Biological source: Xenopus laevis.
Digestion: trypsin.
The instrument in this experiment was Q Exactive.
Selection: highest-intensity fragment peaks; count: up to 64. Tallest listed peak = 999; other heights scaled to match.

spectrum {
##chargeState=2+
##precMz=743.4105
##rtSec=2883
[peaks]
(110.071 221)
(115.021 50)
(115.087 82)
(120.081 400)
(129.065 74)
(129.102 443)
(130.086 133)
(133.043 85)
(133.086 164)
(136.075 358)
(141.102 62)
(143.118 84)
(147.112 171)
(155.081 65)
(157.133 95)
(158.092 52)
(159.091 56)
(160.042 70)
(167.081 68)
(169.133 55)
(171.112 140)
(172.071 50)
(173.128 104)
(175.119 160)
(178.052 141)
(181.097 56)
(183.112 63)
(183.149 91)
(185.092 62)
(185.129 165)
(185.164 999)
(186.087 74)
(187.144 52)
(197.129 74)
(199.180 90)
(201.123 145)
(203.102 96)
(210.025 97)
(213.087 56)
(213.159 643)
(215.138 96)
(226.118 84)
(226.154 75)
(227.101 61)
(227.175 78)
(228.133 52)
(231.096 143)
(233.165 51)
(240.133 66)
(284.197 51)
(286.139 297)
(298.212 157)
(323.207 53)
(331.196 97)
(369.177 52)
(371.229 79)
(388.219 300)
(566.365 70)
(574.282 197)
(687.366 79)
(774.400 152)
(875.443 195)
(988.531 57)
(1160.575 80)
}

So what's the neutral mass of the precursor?
Evaluating 2 × (m/z − 1.00728) gives 1484.806 Da.

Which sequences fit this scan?
LVIGDITSLGEGPSK
Chance of being right: 0.99

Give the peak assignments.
[(129.102, "y1-H2O"), (130.086, "y1-NH3"), (147.112, "y1"), (185.164, "a2"), (213.159, "b2"), (286.139, "internal IGD"), (331.196, "y3"), (388.219, "y4"), (574.282, "y6"), (687.366, "y7"), (774.400, "y8"), (875.443, "y9"), (988.531, "y10"), (1160.575, "y12")]

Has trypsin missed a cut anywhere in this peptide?
Zero.

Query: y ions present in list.
y1, y3, y4, y6, y7, y8, y9, y10 and y12.

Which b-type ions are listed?
b2.

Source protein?
Interferon-inducible double-stranded RNA-dependent protein kinase activator A homolog A (prkra-a, Q7ZYA5), residues 67 to 81 (other genes whose proteins hold it: 1).